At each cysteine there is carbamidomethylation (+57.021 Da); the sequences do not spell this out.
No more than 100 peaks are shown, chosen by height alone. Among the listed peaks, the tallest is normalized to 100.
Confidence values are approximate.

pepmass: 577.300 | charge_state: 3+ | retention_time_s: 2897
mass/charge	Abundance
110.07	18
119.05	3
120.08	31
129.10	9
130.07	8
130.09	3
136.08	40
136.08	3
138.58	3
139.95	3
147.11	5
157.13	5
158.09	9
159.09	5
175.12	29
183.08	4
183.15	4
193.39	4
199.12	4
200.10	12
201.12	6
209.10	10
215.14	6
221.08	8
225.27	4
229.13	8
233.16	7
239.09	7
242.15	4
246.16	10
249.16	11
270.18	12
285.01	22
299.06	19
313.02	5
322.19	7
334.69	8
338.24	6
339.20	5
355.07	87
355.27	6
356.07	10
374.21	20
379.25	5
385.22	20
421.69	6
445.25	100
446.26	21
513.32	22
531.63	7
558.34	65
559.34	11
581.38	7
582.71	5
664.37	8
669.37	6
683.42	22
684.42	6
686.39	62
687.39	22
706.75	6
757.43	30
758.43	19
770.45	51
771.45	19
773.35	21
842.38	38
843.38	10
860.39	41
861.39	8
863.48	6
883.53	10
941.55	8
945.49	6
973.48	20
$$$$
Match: RLDWSDSLAQLAQAR
Conf.: fairly confident, 90%
Close rivals: nothing close
Formula: C74H120N24O24
Annotation:
ion	m/z
y1-NH3	158.09
imm. W	159.09
y1	175.12
int(AQ)	200.10
int(SL)	201.12
y2-NH3	229.13
int(QL)	242.15
y2	246.16
y3	374.21
b3	385.22
b7-H2O^2+	421.69
y4	445.25
y4 M+1	446.26
y5	558.34
y5 M+1	559.34
y6-NH3	669.37
y6	686.39
y6 M+1	687.39
y7	757.43
b6	773.35
b7-H2O	842.38
b7-H2O M+1	843.38
b7	860.39
b7 M+1	861.39
b8	973.48

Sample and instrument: The sample comes from Homo sapiens. Cleavage enzyme: trypsin. Frag. method: HCD.